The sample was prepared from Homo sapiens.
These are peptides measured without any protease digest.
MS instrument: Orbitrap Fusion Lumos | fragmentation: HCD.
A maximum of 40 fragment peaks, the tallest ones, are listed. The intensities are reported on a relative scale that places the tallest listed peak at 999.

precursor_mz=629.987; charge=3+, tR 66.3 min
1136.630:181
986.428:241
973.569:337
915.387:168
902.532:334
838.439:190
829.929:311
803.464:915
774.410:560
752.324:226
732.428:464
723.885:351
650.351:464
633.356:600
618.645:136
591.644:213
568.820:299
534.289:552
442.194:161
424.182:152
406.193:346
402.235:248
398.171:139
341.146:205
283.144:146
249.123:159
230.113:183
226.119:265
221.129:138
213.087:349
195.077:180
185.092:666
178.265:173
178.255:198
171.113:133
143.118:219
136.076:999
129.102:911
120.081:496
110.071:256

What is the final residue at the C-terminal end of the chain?
Glycine, symbol G.

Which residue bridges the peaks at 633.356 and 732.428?
Taking the difference yields 99.072, in agreement with valine (V), residue mass 99.068.

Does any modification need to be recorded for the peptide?
No reportable modification.

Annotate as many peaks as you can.
- y4, 406.193
- y5 +K, 534.289
- y6 +V, 633.356
- y7 +V, 732.428
- y8 +A, 803.464
- y8 2+, 402.235
- y9 +V, 902.532
- y10 +A, 973.569
- y11 +Y, 1136.630
- y11 2+, 568.820
- y12 2+ +Y, 650.351
- y13 2+ +F, 723.885
- y14 2+ +T, 774.410
- y15 2+ +Q, 838.439
- y16 3+ +P, 591.644
- b2 +DP, 213.087
- b3 +Q, 341.146
- b4 +T, 442.194
- b6 +FY, 752.324
- b7 +Y, 915.387
- b8 +A, 986.428
- y15-NH3 2+, 829.929
- b2-H2O, 195.077
- b4-H2O, 424.182
- a2, 185.092
- int(AV-CO), 143.118
- int(AV), 171.113
- int(TF-CO), 221.129
- int(PQ), 226.119
- int(QT), 230.113
- int(TF), 249.123
- int(YYA), 398.171
- imm(F), 120.081
- imm(Y), 136.076

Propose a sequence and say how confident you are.
DPQTFYYAVAVVKKDSG
How sure: 0.99